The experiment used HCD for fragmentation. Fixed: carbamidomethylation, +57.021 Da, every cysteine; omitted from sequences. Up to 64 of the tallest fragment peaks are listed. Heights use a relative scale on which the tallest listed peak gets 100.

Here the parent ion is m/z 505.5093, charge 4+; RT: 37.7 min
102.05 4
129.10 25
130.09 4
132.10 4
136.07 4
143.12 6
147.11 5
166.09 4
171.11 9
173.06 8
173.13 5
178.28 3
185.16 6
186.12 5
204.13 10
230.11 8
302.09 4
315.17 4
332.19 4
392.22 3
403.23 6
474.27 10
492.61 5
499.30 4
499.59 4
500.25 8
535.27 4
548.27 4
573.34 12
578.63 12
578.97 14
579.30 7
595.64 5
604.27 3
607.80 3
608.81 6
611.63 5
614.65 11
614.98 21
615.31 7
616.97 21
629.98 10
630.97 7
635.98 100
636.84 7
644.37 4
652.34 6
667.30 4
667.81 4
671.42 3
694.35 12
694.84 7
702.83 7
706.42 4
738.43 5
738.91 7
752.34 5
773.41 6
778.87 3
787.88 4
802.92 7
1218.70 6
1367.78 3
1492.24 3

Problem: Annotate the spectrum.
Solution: 147.11: y1+, 204.13: y2+, 332.19: y3+, 403.23: y4+, 474.27: y5+, 573.34: y6+, 644.37: y7+, 773.41: y8+, 492.61: y14+++, 802.92: y15++, 578.63: y16+++, 616.97: y17+++, 635.98: y18+++, 171.11: b2+, 129.10: y1-H2O+, 130.09: y1-NH3+, 186.12: y2-H2O+, 315.17: y3-NH3+, 143.12: a2+, 173.06: GD internal, 102.05: imm(E), 578.97: y16+++ isotope

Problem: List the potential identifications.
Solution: LGDEETVRKAM(+15.99)EAVAAQGK, confident